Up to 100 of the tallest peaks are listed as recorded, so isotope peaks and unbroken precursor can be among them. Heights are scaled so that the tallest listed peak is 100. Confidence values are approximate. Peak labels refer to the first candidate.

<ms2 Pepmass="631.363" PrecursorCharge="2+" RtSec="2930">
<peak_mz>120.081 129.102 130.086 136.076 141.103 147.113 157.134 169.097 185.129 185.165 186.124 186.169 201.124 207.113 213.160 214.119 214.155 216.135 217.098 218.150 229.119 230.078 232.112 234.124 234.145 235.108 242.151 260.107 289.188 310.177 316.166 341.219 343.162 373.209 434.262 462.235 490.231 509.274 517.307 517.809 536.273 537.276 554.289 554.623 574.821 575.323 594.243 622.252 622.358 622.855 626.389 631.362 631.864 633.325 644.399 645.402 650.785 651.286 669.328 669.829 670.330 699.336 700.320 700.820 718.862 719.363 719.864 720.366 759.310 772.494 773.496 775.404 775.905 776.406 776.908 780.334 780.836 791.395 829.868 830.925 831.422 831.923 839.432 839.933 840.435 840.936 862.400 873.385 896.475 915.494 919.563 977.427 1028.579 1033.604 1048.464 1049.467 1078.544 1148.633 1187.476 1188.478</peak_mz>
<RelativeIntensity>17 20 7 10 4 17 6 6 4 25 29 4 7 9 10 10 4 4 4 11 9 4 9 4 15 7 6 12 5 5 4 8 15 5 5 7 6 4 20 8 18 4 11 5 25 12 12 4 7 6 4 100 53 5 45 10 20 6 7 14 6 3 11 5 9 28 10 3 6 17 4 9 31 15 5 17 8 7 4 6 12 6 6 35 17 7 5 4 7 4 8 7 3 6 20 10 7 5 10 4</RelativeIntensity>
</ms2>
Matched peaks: 631.362 = precursor^2 | 631.864 = precursor^2 M+1 | 644.399 = y6 | 574.821 = y10^2 | 129.102 = y1-H2O | 517.307 = y9^2 | 120.081 = Imm-F | 772.494 = y7 | 147.113 = y1 | 234.145 = y2 | 343.162 = b3 | 575.323 = y10^2 M+1 | 645.402 = y6 M+1 | 229.119 = b2 | 517.809 = y9^2 M+1 | 919.563 = y8 | 622.358 = precursor-H2O^2 | 462.235 = a4 | 130.086 = y1-NH3 | 201.124 = a2 | 1033.604 = y9 | 622.855 = precursor-H2O^2 M+1 | 490.231 = b4 | 434.262 = y4 | 1148.633 = y10 | 773.496 = y7 M+1 | 626.389 = y6-H2O | 216.135 = y2-H2O | 915.494 = b8 | 1028.579 = b9
Suggested sequence: IDNFKPLSLSK (99%)
Mods: none | Formula: C58H96N14O17 | Share of listed intensity explained: 42% | Bond coverage: 9 of 10 | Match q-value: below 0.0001 | Protein match: Transmembrane protein 43 (Tmem43, G3GS14) | Location: 200-210 | Species: Cricetulus griseus
Probable co-eluting peptide: NVADYYPEYK, charge 2, m/z 631.29; its peaks: 214.119 = b2 | 310.177 = y2 | 536.273 = y4 | 699.336 = y5 | 862.400 = y6 | 977.427 = y7 | 1048.464 = y8

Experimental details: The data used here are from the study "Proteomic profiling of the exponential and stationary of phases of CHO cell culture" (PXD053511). Taxon: Cricetulus griseus. Conditions of this sample: strain: CHO-K1GS (non-antibody producing); material: cell pellet; medium: CD FortiCHO with 4 mM L-glutamine; treatment: cycloheximide before harvest; dose: 100 µg/ml for 5 min; time: 96 h (exponential phase). Peptides were produced with trypsin as the protease. Instrument: Orbitrap Eclipse, HCD.